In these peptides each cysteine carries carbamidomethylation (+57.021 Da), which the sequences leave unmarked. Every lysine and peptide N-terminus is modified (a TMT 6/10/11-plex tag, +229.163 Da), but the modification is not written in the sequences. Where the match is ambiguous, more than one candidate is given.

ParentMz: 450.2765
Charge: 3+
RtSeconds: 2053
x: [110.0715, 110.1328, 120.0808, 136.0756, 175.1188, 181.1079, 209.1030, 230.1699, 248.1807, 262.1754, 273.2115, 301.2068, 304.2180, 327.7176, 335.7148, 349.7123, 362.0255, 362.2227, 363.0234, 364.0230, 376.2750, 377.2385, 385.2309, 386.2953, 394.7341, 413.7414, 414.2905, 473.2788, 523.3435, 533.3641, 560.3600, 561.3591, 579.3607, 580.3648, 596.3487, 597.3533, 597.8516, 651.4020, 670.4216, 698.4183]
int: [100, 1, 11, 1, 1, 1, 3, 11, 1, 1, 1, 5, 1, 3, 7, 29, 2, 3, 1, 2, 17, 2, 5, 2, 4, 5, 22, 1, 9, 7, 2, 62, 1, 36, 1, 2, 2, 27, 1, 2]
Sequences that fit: {"ALFHAGFK": "99%"}
PTMs: only the fixed ones | Elemental formula: C60[13C]8H103N13[15N]2O13 | Calculated mass: 1347.8069 Da | Intensity explained: 91% | Bonds covered: 7 of 7 | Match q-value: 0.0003 | Organism: Oceanidesulfovibrio marinus | Observed mass: 1347.808 Da | Order not fixed by the main ion series: none
Annotated peaks:
110.0715 → immonium H
120.0808 → immonium F
181.1079 → internal HA-CO
209.1030 → internal HA
230.1699 → tag ion
262.1754 → y(2)^2
273.2115 → a(1)
301.2068 → b(1)
349.7123 → b(4)^2
376.2750 → y(1)
385.2309 → b(5)^2
386.2953 → a(2)
394.7341 → y(5)^2
413.7414 → b(6)^2
414.2905 → b(2)
523.3435 → y(2)
533.3641 → a(3)
561.3591 → b(3)
580.3648 → y(3)
651.4020 → y(4)
670.4216 → a(4)
698.4183 → b(4)

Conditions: Species: Oceanidesulfovibrio marinus. Conditions of this sample: run type: fraction series; strain: CS1; material: cells. Proteins were cut into peptides with trypsin. Note that the data were acquired on Q Exactive Plus with HCD fragmentation.